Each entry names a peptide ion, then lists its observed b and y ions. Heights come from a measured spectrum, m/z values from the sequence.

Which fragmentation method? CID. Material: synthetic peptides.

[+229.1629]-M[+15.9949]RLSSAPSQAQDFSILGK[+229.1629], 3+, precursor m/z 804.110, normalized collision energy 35
1) 376.28;14% (y1)
2) 433.30;93% (y2)
3) 546.38;100% (y3)
4) 602.32;7% (b9 2+)
5) 637.84;14% (b10 2+)
6) 659.47;36% (y4)
7) 701.87;21% (b11 2+)
8) 746.50;50% (y5)
9) 759.38;93% (b12 2+)
10) 760.42;100% (y12 2+)
11) 832.92;43% (b13 2+)
12) 876.43;64% (b14 2+)
13) 891.49;21% (b6)
14) 893.57;71% (y6)
15) 932.97;79% (b15 2+)
16) 989.52;100% (b16 2+)
17) 1008.59;21% (y7)
18) 1017.56;7% (y17 2+)
19) 1136.65;7% (y8)

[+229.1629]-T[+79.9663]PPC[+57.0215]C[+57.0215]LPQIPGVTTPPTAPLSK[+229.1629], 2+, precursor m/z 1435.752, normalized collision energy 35
1) 411.18;2% (b1)
2) 463.31;2% (y2)
3) 673.44;23% (y4)
4) 744.48;6% (y5)
5) 765.32;1% (b4)
6) 845.53;4% (y6)
7) 925.35;3% (b5)
8) 942.58;6% (y7)
9) 1038.44;15% (b6)
10) 1039.63;74% (y8)
11) 1133.61;2% (y19 2+)
12) 1135.49;1% (b7)
13) 1140.68;11% (y9)
14) 1230.66;100% (y21 2+)
15) 1241.73;13% (y10)
16) 1263.55;6% (b8)
17) 1340.80;3% (y11)
18) 1376.63;29% (b9)
19) 1397.82;3% (y12)
20) 1494.87;66% (y13)
21) 1607.96;5% (y14)
22) 1629.77;4% (b12)
23) 1736.02;2% (y15)
24) 1831.87;2% (b14)
25) 1833.07;17% (y16)
26) 1946.15;1% (y17)

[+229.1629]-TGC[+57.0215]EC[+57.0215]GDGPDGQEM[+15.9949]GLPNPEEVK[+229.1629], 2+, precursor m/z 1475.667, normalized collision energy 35
1) 475.34;3% (y2)
2) 604.39;4% (y3)
3) 677.31;4% (b4)
4) 830.48;18% (y5)
5) 837.34;3% (b5)
6) 894.36;2% (b6)
7) 944.53;2% (y6)
8) 1009.39;100% (b7)
9) 1041.58;47% (y7)
10) 1066.41;4% (b8)
11) 1154.66;4% (y8)
12) 1211.68;6% (y9)
13) 1278.49;65% (b10)
14) 1310.56;2% (y22 2+)
15) 1335.51;2% (b11)
16) 1358.72;5% (y10)
17) 1463.57;1% (b12)
18) 1487.76;1% (y11)
19) 1592.62;7% (b13)
20) 1672.84;37% (y13)
21) 1739.65;2% (b14)
22) 1787.87;2% (y14)
23) 1796.67;2% (b15)
24) 1884.92;1% (y15)
25) 1909.76;17% (b16)
26) 1941.94;37% (y16)

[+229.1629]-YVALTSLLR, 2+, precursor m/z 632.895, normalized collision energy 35
1) 288.20;2% (y2)
2) 393.23;77% (b1)
3) 401.29;8% (y3)
4) 488.32;11% (y4)
5) 492.30;49% (b2)
6) 563.34;48% (b3)
7) 589.37;20% (y5)
8) 676.42;37% (b4)
9) 702.45;24% (y6)
10) 773.49;75% (y7)
11) 777.47;26% (b5)
12) 864.50;36% (b6)
13) 872.56;100% (y8)
14) 977.59;36% (b7)
15) 1090.67;37% (b8)

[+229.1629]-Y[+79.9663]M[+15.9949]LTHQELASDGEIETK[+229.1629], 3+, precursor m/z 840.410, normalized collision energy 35
1) 376.28;10% (y1)
2) 473.20;4% (b1)
3) 477.32;20% (y2)
4) 486.22;4% (b5 2+)
5) 550.25;11% (b6 2+)
6) 589.81;2% (y9 2+)
7) 606.37;39% (y3)
8) 614.77;28% (b7 2+)
9) 620.24;2% (b2)
10) 671.31;37% (b8 2+)
11) 706.83;26% (b9 2+)
12) 710.87;2% (y11 2+)
13) 719.45;29% (y4)
14) 733.32;3% (b3)
15) 750.34;7% (b10 2+)
16) 774.90;4% (y12 2+)
17) 807.86;100% (b11 2+)
18) 848.49;5% (y5)
19) 893.95;2% (y14 2+)
20) 900.89;41% (b13 2+)
21) 905.51;38% (y6)
22) 950.50;2% (y15 2+)
23) 957.43;38% (b14 2+)
24) 971.43;7% (b5)
25) 1020.54;14% (y7)
26) 1021.95;21% (b15 2+)
27) 1024.01;7% (y16 2+)
28) 1072.48;5% (b16 2+)
29) 1099.48;2% (b6)
30) 1107.57;28% (y8)
31) 1178.61;15% (y9)
32) 1228.53;1% (b7)
33) 1291.69;6% (y10)
34) 1341.61;1% (b8)
35) 1420.74;2% (y11)

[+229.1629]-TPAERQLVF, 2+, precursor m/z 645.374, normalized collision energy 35
1) 265.15;2% (y2)
2) 331.22;35% (b1)
3) 392.73;16% (b5 2+)
4) 456.76;14% (b6 2+)
5) 480.27;2% (y8 2+)
6) 499.31;31% (b3)
7) 506.30;1% (y4)
8) 513.30;48% (b7 2+)
9) 562.83;100% (b8 2+)
10) 628.35;22% (b4)
11) 662.40;17% (y5)
12) 784.45;5% (b5)
13) 791.44;2% (y6)
14) 862.48;2% (y7)
15) 959.53;93% (y8)
16) 1025.59;4% (b7)
17) 1124.66;1% (b8)

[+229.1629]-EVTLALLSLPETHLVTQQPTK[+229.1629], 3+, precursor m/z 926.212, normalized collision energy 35
1) 351.72;2% (y4 2+)
2) 359.21;4% (b1)
3) 376.28;17% (y1)
4) 458.28;4% (b2)
5) 477.32;4% (y2)
6) 515.81;2% (y7 2+)
7) 559.33;6% (b3)
8) 572.35;2% (y8 2+)
9) 574.38;71% (y3)
10) 640.88;10% (y9 2+)
11) 672.41;8% (b4)
12) 691.40;12% (y10 2+)
13) 702.43;18% (y4)
14) 743.45;43% (b5)
15) 755.92;3% (y11 2+)
16) 804.45;30% (y12 2+)
17) 817.47;30% (b13 2+)
18) 830.49;16% (y5)
19) 856.53;26% (b6)
20) 860.99;9% (y13 2+)
21) 874.01;93% (b14 2+)
22) 904.51;100% (y14 2+)
23) 931.54;15% (y6)
24) 961.05;6% (y15 2+)
25) 969.62;25% (b7)
26) 974.07;5% (b16 2+)
27) 1017.59;7% (y16 2+)
28) 1030.61;39% (y7)
29) 1038.10;30% (b17 2+)
30) 1053.11;7% (y17 2+)
31) 1056.65;16% (b8)
32) 1102.13;65% (b18 2+)
33) 1109.65;4% (y18 2+)
34) 1143.69;22% (y8)
35) 1150.66;5% (b19 2+)
36) 1160.18;6% (y19 2+)
37) 1169.73;6% (b9)
38) 1201.18;5% (b20 2+)
39) 1209.71;5% (y20 2+)
40) 1280.75;8% (y9)
41) 1381.80;4% (y10)
42) 1395.83;3% (b11)
43) 1496.88;4% (b12)
44) 1510.84;2% (y11)
45) 1607.90;12% (y12)
46) 1921.10;2% (y15)

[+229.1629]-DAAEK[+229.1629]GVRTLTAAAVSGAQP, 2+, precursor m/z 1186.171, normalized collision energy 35
1) 616.31;2% (b4)
2) 800.97;1% (b11 2+)
3) 836.49;3% (b12 2+)
4) 872.45;6% (y10)
5) 878.52;1% (y16 2+)
6) 907.53;15% (b14 2+)
7) 943.04;3% (y17 2+)
8) 957.06;24% (b15 2+)
9) 973.57;2% (b5)
10) 978.56;1% (y18 2+)
11) 1000.58;7% (b16 2+)
12) 1014.08;16% (y19 2+)
13) 1029.09;7% (b17 2+)
14) 1030.59;1% (b6)
15) 1064.61;27% (b18 2+)
16) 1128.64;100% (b19 2+)
17) 1242.68;2% (y13)
18) 1398.77;3% (y15)
19) 1499.89;1% (b10)
20) 1671.98;1% (b12)
21) 1743.02;2% (b13)
22) 1756.03;1% (y16)
23) 1814.05;1% (b14)
24) 1913.12;2% (b15)

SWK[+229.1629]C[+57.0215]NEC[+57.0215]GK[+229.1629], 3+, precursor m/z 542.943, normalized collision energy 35
1) 274.12;12% (b2)
2) 297.17;15% (y3 2+)
3) 316.19;2% (b3 2+)
4) 361.69;5% (y4 2+)
5) 376.28;23% (y1)
6) 396.21;6% (b4 2+)
7) 418.71;10% (y5 2+)
8) 433.30;94% (y2)
9) 453.23;15% (b5 2+)
10) 498.73;22% (y6 2+)
11) 517.75;83% (b6 2+)
12) 593.33;100% (y3)
13) 597.77;22% (b7 2+)
14) 626.28;7% (b8 2+)
15) 631.38;22% (b3)
16) 677.35;50% (y7 2+)
17) 722.37;20% (y4)
18) 791.41;8% (b4)
19) 836.41;3% (y5)
20) 905.45;4% (b5)
21) 1034.49;3% (b6)

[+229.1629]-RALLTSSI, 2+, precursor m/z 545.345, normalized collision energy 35
1) 219.13;12% (y2)
2) 306.17;2% (y3)
3) 342.24;7% (b4 2+)
4) 386.27;5% (b1)
5) 392.77;17% (b5 2+)
6) 407.21;5% (y4)
7) 436.28;24% (b6 2+)
8) 457.31;10% (b2)
9) 479.80;100% (b7 2+)
10) 520.30;2% (y5)
11) 570.39;5% (b3)
12) 683.48;12% (b4)
13) 784.52;7% (b5)
14) 871.56;7% (b6)
15) 958.59;7% (b7)

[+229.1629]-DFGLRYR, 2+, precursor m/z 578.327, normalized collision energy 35
1) 175.12;6% (y1)
2) 338.18;9% (y2)
3) 345.20;79% (b1)
4) 406.23;81% (y6 2+)
5) 409.74;14% (b5 2+)
6) 491.27;38% (b6 2+)
7) 492.27;10% (b2)
8) 494.28;4% (y3)
9) 549.29;100% (b3)
10) 607.37;2% (y4)
11) 662.37;10% (b4)
12) 664.39;6% (y5)
13) 811.46;67% (y6)
14) 818.47;8% (b5)
15) 981.54;14% (b6)